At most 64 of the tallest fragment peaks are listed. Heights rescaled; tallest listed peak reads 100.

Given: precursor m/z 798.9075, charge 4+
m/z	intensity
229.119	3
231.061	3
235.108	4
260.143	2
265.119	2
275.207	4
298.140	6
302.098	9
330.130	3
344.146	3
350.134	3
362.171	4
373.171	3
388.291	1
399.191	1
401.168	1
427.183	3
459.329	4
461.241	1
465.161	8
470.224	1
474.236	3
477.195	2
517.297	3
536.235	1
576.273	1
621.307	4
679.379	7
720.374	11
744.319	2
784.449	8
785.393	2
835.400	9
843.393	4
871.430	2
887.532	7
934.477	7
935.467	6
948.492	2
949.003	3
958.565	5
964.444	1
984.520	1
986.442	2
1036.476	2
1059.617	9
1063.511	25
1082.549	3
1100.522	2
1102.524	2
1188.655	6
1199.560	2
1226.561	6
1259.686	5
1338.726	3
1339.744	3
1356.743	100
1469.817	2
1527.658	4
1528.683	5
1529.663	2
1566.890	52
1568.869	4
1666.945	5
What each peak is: [(229.12, "int VE"), (231.06, "int DD"), (235.11, "int YA"), (260.14, "b2"), (275.21, "y2"), (298.14, "int PAE"), (302.10, "int ADD"), (330.13, "int DDV"), (344.15, "int DVE"), (350.13, "int YAD"), (362.17, "int VDF"), (373.17, "int AETA"), (388.29, "y3"), (401.17, "int ADDV"), (427.18, "int DDVP"), (459.33, "y4"), (461.24, "int VDFV"), (465.16, "int YADD"), (470.22, "int PAETA"), (474.24, "b4"), (477.20, "int DFVD"), (621.31, "b5"), (720.37, "b6"), (835.40, "b7"), (887.53, "y8"), (934.48, "b8"), (948.49, "y18 2+"), (958.57, "y9"), (1059.62, "y10"), (1063.51, "b9"), (1188.66, "y11"), (1226.56, "b10"), (1259.69, "y12"), (1338.73, "y13-H2O"), (1356.74, "y13"), (1469.82, "y14"), (1527.66, "b13"), (1566.89, "y15")]
Proposed peptide: MKVDFVDVEYADDVPLPAETASQNVALKK (confidence 99%)
Modifications: none | Chemical formula: C142H226N34O47S | Calculated mass: 3191.6060 Da | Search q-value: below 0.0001 | Protein match: glutamine--fructose-6-phosphate transaminase (isomerizing) (SMACR_00314, A0A8S9A5X9) | Precursor neutral mass: 3191.601 Da

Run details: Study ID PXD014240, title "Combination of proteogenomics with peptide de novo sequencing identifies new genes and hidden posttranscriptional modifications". The sample derives from Sordaria macrospora. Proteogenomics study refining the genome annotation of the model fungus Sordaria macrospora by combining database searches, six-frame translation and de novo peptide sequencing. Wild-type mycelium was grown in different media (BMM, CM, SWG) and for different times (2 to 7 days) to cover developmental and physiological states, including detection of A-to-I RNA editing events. Sample details: strain: R19027 (wild type); genotype: wild type; genome: PRJNA391581; material: mycelium; time: 7 days; medium: BMM liquid medium; method: trypsin digestion, pH 8. Proteins were digested with trypsin.